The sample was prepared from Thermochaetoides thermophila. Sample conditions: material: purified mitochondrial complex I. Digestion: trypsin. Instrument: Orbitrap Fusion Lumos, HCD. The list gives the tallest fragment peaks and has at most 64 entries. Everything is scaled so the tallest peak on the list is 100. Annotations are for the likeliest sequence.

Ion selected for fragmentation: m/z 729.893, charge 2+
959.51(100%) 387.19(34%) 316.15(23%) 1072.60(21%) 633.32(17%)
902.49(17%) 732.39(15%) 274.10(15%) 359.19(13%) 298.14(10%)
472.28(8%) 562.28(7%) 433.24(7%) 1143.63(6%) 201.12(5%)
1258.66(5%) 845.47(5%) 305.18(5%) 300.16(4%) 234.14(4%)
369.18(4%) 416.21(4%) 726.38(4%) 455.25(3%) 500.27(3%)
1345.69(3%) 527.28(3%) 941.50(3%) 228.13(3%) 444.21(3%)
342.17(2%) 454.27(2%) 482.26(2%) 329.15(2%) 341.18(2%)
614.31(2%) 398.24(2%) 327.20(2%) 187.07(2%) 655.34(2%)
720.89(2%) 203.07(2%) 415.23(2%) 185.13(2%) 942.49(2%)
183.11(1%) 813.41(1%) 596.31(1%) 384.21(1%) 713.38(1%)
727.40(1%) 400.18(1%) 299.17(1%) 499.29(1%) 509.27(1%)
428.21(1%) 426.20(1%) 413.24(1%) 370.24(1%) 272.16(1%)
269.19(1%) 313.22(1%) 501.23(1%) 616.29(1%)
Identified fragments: 959.51 y10, 387.19 b4, 316.15 b3, 1072.60 y11, 633.32 y6, 902.49 y9, 732.39 y7, 274.10 internal SDA, 359.19 a4, 298.14 b3-H2O, 472.28 a5, 562.28 y5, 433.24 y4, 1143.63 y12, 201.12 b2, 1258.66 y13, 845.47 y8, 305.18 y3, 300.16 internal DAI, 234.14 y2, 369.18 b4-H2O, 416.21 y4-NH3, 500.27 b5, 1345.69 y14, 941.50 y10-H2O, 228.13 internal IGG, 482.26 b5-H2O, 329.15 internal AEQ, 614.31 b7, 327.20 internal GGLV, 187.07 internal DA, 720.89 prec-H2O++, 203.07 internal SD, 415.23 y4-H2O, 185.13 internal AI, 942.49 y10-NH3, 183.11 b2-H2O, 596.31 b7-H2O, 727.40 b8, 400.18 internal AEQA, 299.17 internal AIGG, 428.21 internal VAEQ, 413.24 internal LVAE, 616.29 y6-NH3
Top hit: LSDAIGGLVAEQASK
Estimated confidence: 0.99
Next best: -
Molecular formula: C62H107N17O23 | Calculated monoisotopic mass: 1457.7726 Da | Backbone bonds with an ion: 13 of 14 | Protein match: Adenylyl cyclase-associated protein (CTHT_0034130, G0S645) | Position in protein: 104-118 | Measured neutral mass: 1457.771 Da | Residues whose order the peaks leave open: S14-K15